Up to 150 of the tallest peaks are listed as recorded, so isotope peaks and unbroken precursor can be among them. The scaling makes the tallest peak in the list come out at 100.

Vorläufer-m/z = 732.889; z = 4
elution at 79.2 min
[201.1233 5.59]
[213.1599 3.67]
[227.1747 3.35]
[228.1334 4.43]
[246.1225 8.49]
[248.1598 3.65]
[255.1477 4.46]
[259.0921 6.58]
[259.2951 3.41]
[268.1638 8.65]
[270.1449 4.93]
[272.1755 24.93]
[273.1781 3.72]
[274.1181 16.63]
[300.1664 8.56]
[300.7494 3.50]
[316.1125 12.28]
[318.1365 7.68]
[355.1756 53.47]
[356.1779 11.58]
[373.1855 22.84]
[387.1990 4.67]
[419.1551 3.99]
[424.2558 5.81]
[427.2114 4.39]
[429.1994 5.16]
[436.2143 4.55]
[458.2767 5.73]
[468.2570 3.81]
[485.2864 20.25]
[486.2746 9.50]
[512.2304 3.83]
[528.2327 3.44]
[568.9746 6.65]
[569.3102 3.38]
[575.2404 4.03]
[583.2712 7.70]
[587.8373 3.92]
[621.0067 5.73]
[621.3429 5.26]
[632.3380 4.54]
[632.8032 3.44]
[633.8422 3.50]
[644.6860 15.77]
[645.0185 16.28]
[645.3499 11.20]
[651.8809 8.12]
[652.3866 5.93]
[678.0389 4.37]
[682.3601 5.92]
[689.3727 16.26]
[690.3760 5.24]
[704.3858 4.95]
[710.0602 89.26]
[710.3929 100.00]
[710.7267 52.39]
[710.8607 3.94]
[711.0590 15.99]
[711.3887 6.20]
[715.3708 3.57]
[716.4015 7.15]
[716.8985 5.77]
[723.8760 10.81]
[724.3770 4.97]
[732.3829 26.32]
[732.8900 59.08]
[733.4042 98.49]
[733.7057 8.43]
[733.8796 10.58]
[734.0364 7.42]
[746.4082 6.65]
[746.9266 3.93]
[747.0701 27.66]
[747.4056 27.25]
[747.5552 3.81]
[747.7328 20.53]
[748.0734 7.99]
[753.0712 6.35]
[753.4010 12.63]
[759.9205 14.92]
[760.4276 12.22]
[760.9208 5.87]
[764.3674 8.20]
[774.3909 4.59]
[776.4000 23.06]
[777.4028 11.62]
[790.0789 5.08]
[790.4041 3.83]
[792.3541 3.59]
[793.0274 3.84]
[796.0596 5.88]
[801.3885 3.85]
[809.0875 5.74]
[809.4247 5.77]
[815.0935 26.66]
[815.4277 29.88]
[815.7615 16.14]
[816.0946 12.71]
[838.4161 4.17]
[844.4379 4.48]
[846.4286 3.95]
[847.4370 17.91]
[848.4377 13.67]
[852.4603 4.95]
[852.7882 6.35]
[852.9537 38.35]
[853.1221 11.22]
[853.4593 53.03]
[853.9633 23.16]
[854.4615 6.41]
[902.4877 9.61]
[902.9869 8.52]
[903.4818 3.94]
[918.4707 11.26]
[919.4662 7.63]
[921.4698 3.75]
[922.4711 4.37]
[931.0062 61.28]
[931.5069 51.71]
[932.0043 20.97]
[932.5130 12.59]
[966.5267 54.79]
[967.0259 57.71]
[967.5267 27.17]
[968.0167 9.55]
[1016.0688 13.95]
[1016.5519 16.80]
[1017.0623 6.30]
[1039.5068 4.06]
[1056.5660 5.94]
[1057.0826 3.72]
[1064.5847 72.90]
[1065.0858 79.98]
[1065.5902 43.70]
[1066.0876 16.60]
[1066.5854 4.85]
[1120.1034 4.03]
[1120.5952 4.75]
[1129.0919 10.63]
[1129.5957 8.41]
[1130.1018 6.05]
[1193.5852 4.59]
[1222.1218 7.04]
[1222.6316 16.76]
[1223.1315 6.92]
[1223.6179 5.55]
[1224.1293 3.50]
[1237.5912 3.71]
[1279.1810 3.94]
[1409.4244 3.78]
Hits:
* VSWLGEEPVAGVWSEKGQVEVFALRR (confidence 0.99)
Elemental formula: C134H206N36O38
Monoisotopic mass: 2927.5294 Da
Matched intensity: 67%
Bond coverage: 13 of 25
Protein's organism: Homo sapiens
Neutral mass: 2927.527 Da
Order taken from the database: V1-W3, G5-E6, G17-R26
Peaks accounted for: 587.8373 -> y10^2; 651.8809 -> y11^2; 716.4015 -> y12^2; 759.9205 -> y13^2; 852.9537 -> y14^2; 568.9746 -> y14^3; 902.4877 -> y15^2; 931.0062 -> y16^2; 621.0067 -> y16^3; 966.5267 -> y17^2; 644.6860 -> y17^3; 1016.0688 -> y18^2; 1064.5847 -> y19^2; 710.0602 -> y19^3; 1129.0919 -> y20^2; 753.0712 -> y20^3; 1222.1218 -> y22^2; 815.0935 -> y22^3; 373.1855 -> b3; 486.2746 -> b4; 801.3885 -> b7; 844.4379 -> y14-NH3^2; 1120.1034 -> y20-H2O^2; 355.1756 -> b3-H2O; 468.2570 -> b4-H2O; 458.2767 -> a4; 732.8900 -> precursor^4; 228.1334 -> internal QV; 246.1225 -> internal SW-CO; 259.0921 -> internal EE; 268.1638 -> internal PVA; 274.1181 -> internal SW; 316.1125 -> internal GEE; 387.1990 -> internal SWL; 424.2558 -> internal PVAGV; 429.1994 -> internal LGEE; 356.1779 -> b3-H2O isotope; 569.3102 -> y14^3 isotope; 621.3429 -> y16^3 isotope; 645.0185 -> y17^3 isotope; 645.3499 -> y17^3 2nd isotope; 652.3866 -> y11^2 isotope; 710.3929 -> y19^3 isotope; 710.7267 -> y19^3 2nd isotope; 711.0590 -> y19^3 3rd isotope; 716.8985 -> y12^2 isotope; 753.4010 -> y20^3 isotope; 760.4276 -> y13^2 isotope; 815.4277 -> y22^3 isotope; 815.7615 -> y22^3 2nd isotope; 816.0946 -> y22^3 3rd isotope; 853.4593 -> y14^2 isotope; 853.9633 -> y14^2 2nd isotope; 854.4615 -> y14^2 3rd isotope; 902.9869 -> y15^2 isotope; 903.4818 -> y15^2 2nd isotope; 931.5069 -> y16^2 isotope; 932.0043 -> y16^2 2nd isotope; 932.5130 -> y16^2 3rd isotope; 967.0259 -> y17^2 isotope; 967.5267 -> y17^2 2nd isotope; 1065.0858 -> y19^2 isotope; 1065.5902 -> y19^2 2nd isotope; 1066.0876 -> y19^2 3rd isotope; 1120.5952 -> y20-H2O^2 isotope; 1129.5957 -> y20^2 isotope; 1130.1018 -> y20^2 2nd isotope; 1222.6316 -> y22^2 isotope; 1223.1315 -> y22^2 2nd isotope

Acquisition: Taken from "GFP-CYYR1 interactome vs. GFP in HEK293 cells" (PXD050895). The material is from Homo sapiens. The sample: strain: HEK293; material: cell lysate; extract: GFP-Trap affinity pull-down. Digested with trypsin. Tandem mass spectra were obtained on Q Exactive HF-X by means of HCD fragmentation.